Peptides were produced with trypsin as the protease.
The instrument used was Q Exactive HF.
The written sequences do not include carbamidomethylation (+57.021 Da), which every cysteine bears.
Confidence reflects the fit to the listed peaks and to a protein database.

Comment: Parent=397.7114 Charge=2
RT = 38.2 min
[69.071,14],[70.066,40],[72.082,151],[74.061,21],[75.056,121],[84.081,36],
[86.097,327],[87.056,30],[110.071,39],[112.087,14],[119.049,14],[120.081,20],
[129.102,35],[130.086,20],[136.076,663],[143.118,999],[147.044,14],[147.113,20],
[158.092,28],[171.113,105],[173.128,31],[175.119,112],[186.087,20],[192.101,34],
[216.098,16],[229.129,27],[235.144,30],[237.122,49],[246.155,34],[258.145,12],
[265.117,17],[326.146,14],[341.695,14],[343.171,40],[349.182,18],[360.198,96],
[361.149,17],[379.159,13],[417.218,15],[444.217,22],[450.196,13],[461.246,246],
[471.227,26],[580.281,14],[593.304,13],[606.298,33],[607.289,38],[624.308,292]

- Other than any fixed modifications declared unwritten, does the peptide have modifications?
  No, none to report.

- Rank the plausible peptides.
    GIYTNAR | firm, 99%

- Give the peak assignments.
  T immonium = 74.061, L/I immonium = 86.097, N immonium = 87.056, R-NH3 immonium = 112.087, Y immonium = 136.076, a2 = 143.118, y1-NH3 = 158.092, b2 = 171.113, y1 = 175.119, internal NA = 186.087, internal TN = 216.098, y2-NH3 = 229.129, internal YT-CO = 237.122, y2 = 246.155, internal YT = 265.117, y3-NH3 = 343.171, y3 = 360.198, internal YTN-H2O = 361.149, internal YTN = 379.159, y4-NH3 = 444.217, internal YTNA = 450.196, y4 = 461.246, y5-H2O = 606.298, y5-NH3 = 607.289, y5 = 624.308

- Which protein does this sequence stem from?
  Granule-bound starch synthase 1, chloroplastic/amyloplastic (LOC100037476, A1YZE0), residues 258 to 264.

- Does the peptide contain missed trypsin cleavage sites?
  There are none.